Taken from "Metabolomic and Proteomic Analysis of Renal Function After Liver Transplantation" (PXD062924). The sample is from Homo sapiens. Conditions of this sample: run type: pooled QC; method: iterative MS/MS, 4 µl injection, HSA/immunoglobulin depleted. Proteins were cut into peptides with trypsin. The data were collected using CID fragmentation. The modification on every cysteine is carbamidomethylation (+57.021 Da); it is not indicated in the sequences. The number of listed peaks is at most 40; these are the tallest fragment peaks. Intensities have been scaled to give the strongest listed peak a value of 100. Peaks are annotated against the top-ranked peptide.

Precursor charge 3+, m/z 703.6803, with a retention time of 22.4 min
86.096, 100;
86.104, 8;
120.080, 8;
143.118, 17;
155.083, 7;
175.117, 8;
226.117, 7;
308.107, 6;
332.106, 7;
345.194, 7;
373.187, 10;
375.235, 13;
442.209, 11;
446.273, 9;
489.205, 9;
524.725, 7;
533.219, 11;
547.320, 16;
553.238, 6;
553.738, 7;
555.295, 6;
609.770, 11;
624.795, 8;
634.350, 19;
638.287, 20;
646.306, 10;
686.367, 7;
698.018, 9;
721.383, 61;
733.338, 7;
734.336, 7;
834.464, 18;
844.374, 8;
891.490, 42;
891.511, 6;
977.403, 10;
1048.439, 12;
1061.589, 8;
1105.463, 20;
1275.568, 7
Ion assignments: 175.117 [y1]; 375.235 [y3]; 446.273 [y4]; 547.320 [y5]; 634.350 [y6]; 721.383 [y7]; 834.464 [y8]; 891.490 [y9]; 1061.589 [y11]; 155.083 [b2]; 226.117 [b3]; 373.187 [b4]; 533.219 [b5]; 646.306 [b6]; 733.338 [b7]; 977.403 [b9]; 1048.439 [b10]; 1105.463 [b11]; 1275.568 [b13]; 844.374 [b8-H2O]; 345.194 [a4]; 308.107 [internal FC]; 332.106 [internal SED]; 86.096 [imm(L/I)]; 120.080 [imm(F)]
Call: [Delta:H(2)C(2)]-AGAFCLSEDAGLGISSTASLR - 55% or other - 45%
Neutral mass: 2108.019 Da